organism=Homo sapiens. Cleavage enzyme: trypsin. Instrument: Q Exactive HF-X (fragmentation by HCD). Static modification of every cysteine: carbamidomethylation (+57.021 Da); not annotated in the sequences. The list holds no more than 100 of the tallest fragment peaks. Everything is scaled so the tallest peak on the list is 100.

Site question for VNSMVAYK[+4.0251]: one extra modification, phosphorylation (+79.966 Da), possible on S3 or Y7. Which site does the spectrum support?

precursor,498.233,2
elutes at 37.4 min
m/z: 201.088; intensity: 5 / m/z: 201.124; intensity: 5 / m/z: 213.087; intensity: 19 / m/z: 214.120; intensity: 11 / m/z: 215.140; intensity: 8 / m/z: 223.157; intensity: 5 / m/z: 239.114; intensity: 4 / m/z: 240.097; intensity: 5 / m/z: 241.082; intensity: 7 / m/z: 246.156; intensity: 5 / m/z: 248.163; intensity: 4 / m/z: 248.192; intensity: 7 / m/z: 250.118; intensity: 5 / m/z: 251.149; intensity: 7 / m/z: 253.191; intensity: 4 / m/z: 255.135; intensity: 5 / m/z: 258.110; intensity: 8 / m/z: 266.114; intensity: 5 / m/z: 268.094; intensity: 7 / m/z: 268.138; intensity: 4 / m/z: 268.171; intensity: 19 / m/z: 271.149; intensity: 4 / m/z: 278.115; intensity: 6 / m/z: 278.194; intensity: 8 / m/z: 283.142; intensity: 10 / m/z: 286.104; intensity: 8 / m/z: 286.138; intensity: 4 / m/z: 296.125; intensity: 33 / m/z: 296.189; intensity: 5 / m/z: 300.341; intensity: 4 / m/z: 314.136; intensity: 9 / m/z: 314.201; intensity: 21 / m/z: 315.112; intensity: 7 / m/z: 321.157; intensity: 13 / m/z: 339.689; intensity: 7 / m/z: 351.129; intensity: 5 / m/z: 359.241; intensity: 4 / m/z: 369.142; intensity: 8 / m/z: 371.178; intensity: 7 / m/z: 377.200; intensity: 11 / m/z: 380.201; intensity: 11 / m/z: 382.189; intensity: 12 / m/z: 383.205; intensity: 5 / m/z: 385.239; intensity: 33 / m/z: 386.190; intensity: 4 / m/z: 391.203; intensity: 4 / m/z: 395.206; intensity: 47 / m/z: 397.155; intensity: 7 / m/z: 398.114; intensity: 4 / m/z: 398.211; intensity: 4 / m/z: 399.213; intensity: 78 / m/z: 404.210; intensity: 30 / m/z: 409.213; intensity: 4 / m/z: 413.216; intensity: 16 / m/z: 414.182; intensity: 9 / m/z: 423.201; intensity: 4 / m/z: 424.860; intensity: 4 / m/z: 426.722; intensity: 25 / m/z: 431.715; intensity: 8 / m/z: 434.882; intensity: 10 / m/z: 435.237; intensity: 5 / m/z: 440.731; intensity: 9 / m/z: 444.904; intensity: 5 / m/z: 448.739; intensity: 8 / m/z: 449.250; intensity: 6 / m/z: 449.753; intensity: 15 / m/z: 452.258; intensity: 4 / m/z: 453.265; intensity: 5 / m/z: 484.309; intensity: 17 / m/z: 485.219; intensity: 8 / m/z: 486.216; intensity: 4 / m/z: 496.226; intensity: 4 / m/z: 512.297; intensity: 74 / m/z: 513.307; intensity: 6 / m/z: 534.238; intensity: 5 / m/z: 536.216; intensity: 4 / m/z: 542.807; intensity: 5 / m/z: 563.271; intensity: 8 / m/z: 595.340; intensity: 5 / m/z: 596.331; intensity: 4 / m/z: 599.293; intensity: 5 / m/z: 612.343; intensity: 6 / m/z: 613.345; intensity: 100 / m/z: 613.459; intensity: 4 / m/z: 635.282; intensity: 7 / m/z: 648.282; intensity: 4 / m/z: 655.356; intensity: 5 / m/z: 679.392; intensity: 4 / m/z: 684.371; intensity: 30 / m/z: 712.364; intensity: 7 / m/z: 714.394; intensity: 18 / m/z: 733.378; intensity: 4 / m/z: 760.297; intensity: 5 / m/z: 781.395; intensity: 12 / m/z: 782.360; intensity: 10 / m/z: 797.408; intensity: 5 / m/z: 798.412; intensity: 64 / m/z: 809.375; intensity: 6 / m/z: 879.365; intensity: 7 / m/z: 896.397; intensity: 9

Modification site S3, peptide VNS[+79.9663]MVAYK[+4.0251]. y2 at 314.201, y3 at 385.239 and y4 at 484.309 will fit S3 but will not fit Y7.

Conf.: 99%
Peak labels:
* 314.201 = y2
* 385.239 = y3
* 484.309 = y4
* 782.360 = y6
* 896.397 = y7
* 214.120 = b2
* 684.371 = y6-H3PO4
* 798.412 = y7-H3PO4
* 879.365 = y7-NH3
* 283.142 = b3-H3PO4
* 414.182 = b4-H3PO4
* 449.250 = parent-H3PO4++